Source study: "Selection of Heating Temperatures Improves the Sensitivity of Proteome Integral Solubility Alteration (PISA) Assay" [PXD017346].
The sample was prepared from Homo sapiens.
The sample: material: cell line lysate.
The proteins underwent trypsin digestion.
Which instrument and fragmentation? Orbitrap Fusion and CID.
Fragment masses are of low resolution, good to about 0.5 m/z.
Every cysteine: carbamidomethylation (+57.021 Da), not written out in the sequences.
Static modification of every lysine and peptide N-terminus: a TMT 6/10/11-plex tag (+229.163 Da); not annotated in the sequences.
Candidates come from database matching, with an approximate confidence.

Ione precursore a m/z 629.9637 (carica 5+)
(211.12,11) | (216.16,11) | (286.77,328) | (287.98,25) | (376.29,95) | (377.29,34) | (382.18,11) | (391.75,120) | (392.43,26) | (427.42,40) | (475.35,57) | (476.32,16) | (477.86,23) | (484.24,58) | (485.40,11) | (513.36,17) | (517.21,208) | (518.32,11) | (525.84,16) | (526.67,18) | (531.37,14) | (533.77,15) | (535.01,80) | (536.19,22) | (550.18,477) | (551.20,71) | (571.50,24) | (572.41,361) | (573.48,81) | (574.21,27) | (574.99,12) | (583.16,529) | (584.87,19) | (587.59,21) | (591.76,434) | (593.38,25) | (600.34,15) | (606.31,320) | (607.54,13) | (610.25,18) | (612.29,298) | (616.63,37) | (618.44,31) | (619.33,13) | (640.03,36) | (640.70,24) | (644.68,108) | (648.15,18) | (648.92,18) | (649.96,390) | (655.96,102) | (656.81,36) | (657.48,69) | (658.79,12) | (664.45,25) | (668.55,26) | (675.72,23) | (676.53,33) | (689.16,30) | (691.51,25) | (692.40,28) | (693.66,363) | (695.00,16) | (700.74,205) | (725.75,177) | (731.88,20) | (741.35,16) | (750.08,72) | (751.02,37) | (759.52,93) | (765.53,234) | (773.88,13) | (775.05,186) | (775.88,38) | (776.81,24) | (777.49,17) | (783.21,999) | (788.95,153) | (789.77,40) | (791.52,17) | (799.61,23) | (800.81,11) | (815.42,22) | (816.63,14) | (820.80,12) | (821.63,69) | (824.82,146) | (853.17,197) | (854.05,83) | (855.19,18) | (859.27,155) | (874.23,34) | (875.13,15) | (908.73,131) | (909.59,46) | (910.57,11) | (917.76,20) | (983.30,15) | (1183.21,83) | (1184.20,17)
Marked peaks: y1 +K at 376.29, y2 +V at 475.35, y3 +P at 572.41, y3(2+) at 286.77, y5(2+) +PL at 391.75, y6(2+) +A at 427.42, y7(2+) +T at 477.86, y8(2+) +N at 535.01, y9(2+) +L at 591.76, y11(2+) +SM at 700.74, y12(2+) +V at 750.08, y13(2+) +V at 799.61, b11(2+) at 725.75, b12(2+) +V at 775.05, b13(2+) +V at 824.82, b14(2+) +V at 874.23, y4-17 at 668.55, y5-17 at 765.53, b15-18(2+) at 908.73, y1 13C at 377.29, y2 13C at 476.32, y3 13C at 573.48
Likeliest peptide: ECPPGRPDVLVVVVSMLNTAPLPVK
Confidence in the match: confident
Also possible: -
Chemical formula: C136[13C]8H243N33[15N]2O38S2
Precursor error: +0.4 ppm
Share of listed intensity explained: 32%
Bond coverage: 12 of 24
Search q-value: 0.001
Order not shown by the fragments: E1-V11, S15-M16, P21-L22